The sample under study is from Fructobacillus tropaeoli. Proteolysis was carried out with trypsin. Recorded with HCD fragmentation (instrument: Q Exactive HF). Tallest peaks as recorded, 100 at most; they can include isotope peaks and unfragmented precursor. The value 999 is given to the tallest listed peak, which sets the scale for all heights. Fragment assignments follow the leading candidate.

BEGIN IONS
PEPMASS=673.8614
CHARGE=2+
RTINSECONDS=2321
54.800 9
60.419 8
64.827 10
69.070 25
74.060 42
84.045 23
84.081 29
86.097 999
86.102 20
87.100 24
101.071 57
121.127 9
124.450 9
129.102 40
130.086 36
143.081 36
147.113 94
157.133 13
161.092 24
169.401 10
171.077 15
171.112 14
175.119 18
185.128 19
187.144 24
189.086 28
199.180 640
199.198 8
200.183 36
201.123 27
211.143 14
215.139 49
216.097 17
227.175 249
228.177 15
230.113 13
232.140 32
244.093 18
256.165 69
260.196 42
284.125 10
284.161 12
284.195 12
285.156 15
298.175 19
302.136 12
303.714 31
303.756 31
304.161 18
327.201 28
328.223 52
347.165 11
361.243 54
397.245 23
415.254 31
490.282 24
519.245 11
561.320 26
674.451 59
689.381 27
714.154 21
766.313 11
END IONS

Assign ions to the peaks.
m/z 147.113: y1
m/z 260.196: y2
m/z 361.243: y3
m/z 490.282: y4
m/z 561.320: y5
m/z 689.381: y6
m/z 227.175: b2
m/z 328.223: b3
m/z 415.254: b4
m/z 129.102: y1-H2O
m/z 130.086: y1-NH3
m/z 397.245: b4-H2O
m/z 199.180: a2
m/z 161.092: int. TS-CO
m/z 171.077: int. TS-H2O
m/z 187.144: int. IT-CO
m/z 189.086: int. TS
m/z 215.139: int. IT
m/z 216.097: int. SQ
m/z 244.093: int. QD
m/z 284.125: int. AET-H2O
m/z 302.136: int. AET
m/z 74.060: immonium T
m/z 84.045: immonium E-H2O
m/z 84.081: immonium K-NH3
m/z 86.097: immonium L/I
m/z 101.071: immonium Q
m/z 87.100: immonium L/I M+1
m/z 200.183: a2 M+1
m/z 228.177: b2 M+1

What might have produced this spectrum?
IITSQDQAETIK
Match confidence: 99%

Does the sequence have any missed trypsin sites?
No site was missed.

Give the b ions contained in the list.
b2, b3 and b4.

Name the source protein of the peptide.
diphosphomevalonate decarboxylase (R53137_KAKDMLNK_00171, A0ABM9MML9), residues 283 to 294; it is shared, with other genes numbering 1.